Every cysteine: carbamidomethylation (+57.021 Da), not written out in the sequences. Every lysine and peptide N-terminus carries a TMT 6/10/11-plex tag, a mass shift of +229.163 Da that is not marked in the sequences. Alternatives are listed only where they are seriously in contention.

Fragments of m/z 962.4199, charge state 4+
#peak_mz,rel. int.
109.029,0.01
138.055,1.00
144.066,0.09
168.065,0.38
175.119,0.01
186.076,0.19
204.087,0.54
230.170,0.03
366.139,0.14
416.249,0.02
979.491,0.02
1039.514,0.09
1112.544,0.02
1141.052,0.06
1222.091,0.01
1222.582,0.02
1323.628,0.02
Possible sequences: not identified
Precursor neutral mass: 3845.650 Da

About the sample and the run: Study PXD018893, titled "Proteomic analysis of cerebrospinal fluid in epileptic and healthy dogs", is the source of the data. Sample species: Canis lupus familiaris. Cleavage enzyme: trypsin. Recorded on Q Exactive Plus.